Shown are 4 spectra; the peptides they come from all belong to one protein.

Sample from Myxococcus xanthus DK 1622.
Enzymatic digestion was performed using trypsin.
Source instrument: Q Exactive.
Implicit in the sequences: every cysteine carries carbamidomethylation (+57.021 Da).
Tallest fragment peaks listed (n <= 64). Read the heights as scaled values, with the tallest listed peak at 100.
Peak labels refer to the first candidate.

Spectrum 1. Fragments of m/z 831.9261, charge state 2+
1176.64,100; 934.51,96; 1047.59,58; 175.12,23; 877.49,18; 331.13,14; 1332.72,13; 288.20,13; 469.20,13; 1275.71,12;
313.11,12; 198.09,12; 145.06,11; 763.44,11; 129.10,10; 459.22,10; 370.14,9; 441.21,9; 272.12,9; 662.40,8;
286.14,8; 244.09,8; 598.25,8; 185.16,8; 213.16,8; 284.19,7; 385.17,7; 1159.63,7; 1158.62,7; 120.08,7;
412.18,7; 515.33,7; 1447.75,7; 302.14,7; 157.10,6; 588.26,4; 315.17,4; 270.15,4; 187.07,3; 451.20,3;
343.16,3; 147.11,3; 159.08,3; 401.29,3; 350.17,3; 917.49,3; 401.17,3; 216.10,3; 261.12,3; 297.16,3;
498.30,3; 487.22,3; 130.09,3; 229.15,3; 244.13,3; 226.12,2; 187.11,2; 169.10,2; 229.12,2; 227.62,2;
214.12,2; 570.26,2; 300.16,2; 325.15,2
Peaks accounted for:
m/z 175.12: y1
m/z 288.20: y2
m/z 401.29: y3
m/z 515.33: y4
m/z 662.40: y5
m/z 763.44: y6
m/z 877.49: y7
m/z 934.51: y8
m/z 1047.59: y9
m/z 1176.64: y10
m/z 1275.71: y11
m/z 1332.72: y12
m/z 1447.75: y13
m/z 145.06: b2
m/z 216.10: b3
m/z 331.13: b4
m/z 487.22: b6
m/z 498.30: y4-NH3
m/z 917.49: y8-NH3
m/z 1158.62: y10-H2O
m/z 198.09: b3-H2O
m/z 313.11: b4-H2O
m/z 370.14: b5-H2O
m/z 469.20: b6-H2O
m/z 598.25: b7-H2O
m/z 459.22: a6
m/z 129.10: internal-GV-CO
m/z 157.10: internal-GV
m/z 159.08: internal-SA
m/z 187.07: internal-AD
m/z 229.12: internal-VE
m/z 244.09: internal-ADG
m/z 272.12: internal-DGV
m/z 286.14: internal-GVE
m/z 300.16: internal-ELG
m/z 343.16: internal-ADGV
m/z 401.17: internal-DGVE
m/z 120.08: imm F
m/z 1159.63: y10-H2O isotope
Peptide: GSADGVELGNTFNILR, high

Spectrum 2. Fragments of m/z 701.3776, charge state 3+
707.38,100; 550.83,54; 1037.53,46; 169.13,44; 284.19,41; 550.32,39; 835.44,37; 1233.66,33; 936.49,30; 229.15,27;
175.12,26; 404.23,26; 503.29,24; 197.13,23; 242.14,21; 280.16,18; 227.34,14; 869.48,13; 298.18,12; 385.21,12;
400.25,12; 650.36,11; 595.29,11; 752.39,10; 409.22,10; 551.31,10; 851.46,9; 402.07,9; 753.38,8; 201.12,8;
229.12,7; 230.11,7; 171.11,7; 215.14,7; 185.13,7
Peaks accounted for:
m/z 175.12: y1
m/z 404.23: y3
m/z 503.29: y4
m/z 650.36: y5
m/z 707.38: y6
m/z 835.44: y7
m/z 936.49: y8
m/z 1037.53: y9
m/z 1233.66: y11
m/z 171.11: b2
m/z 385.21: b4
m/z 869.48: b9
m/z 409.22: y7-H2O++
m/z 551.31: b6-H2O
m/z 752.39: b8-H2O
m/z 753.38: b8-NH3
m/z 851.46: b9-H2O
m/z 169.13: internal-VP-CO
m/z 185.13: internal-LA
m/z 197.13: internal-VP
m/z 201.12: internal-VT
m/z 229.12: internal-DL
m/z 230.11: internal-TQ
m/z 280.16: internal-PVT-H2O
m/z 298.18: internal-PVT
Peptide: IGVDLANSVPVTTQGFVTQR, high

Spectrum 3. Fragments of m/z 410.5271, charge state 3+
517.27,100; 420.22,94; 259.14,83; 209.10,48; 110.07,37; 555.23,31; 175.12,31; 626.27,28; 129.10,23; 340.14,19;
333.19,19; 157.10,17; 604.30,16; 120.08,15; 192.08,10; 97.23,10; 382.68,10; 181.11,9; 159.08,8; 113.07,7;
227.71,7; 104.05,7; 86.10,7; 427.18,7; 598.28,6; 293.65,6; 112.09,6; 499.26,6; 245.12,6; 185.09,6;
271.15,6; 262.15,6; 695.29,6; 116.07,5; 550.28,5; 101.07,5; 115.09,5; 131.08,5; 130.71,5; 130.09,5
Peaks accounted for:
m/z 175.12: y1
m/z 262.15: y2
m/z 333.19: y3
m/z 420.22: y4
m/z 517.27: y5
m/z 259.14: y5++
m/z 604.30: y6
m/z 209.10: b2
m/z 340.14: b3
m/z 427.18: b4
m/z 555.23: b6
m/z 626.27: b7
m/z 245.12: y2-NH3
m/z 499.26: y5-H2O
m/z 293.65: y6-H2O++
m/z 695.29: b8-H2O
m/z 181.11: a2
m/z 598.28: a7
m/z 131.08: internal-SA-CO
m/z 157.10: internal-SP-CO
m/z 159.08: internal-SA
m/z 185.09: internal-SP
m/z 104.05: imm M
m/z 110.07: imm H
m/z 112.09: imm R-NH3
Peptide: AHMSAGASPSASR, high

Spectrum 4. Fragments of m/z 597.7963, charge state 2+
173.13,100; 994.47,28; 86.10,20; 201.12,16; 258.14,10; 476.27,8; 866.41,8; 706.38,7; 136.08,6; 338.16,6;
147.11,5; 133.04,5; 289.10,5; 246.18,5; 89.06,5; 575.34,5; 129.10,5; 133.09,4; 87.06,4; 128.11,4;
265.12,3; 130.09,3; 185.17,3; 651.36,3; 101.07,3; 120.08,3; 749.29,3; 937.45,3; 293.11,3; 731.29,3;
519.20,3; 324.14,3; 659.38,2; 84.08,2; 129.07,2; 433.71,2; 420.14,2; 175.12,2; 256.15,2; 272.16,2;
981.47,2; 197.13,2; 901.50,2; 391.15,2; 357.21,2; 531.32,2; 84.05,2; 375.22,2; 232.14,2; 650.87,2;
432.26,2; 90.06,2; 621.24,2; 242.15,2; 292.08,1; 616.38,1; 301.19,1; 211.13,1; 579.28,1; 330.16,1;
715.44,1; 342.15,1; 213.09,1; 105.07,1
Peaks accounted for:
m/z 147.11: y1
m/z 246.18: y2
m/z 375.22: y3
m/z 476.27: y4
m/z 575.34: y5
m/z 706.38: y6
m/z 866.41: y7
m/z 433.71: y7++
m/z 937.45: y8
m/z 994.47: y9
m/z 201.12: b2
m/z 258.14: b3
m/z 129.10: y1-H2O
m/z 130.09: y1-NH3
m/z 357.21: y3-H2O
m/z 173.13: a2
m/z 101.07: internal-GA-CO
m/z 129.07: internal-GA
m/z 242.15: internal-IGA
m/z 289.10: internal-GAC
m/z 292.08: internal-CM
m/z 330.16: internal-VTE
m/z 391.15: internal-CMV
m/z 420.14: internal-GACM
m/z 84.05: imm E-H2O
m/z 84.08: imm K-NH3
m/z 86.10: imm L/I
m/z 133.04: imm C(cam)
Peptide: SIGACMVTEVK, high

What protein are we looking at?
LysM domain protein (MXAN_3001, Q1D813).

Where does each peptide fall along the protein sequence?
IGVDLANSVPVTTQGFVTQR (166-185), GSADGVELGNTFNILR (326-341), SIGACMVTEVK (368-378), AHMSAGASPSASR (399-411).

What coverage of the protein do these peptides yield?
Coverage: 60 of 411 residues, 15%.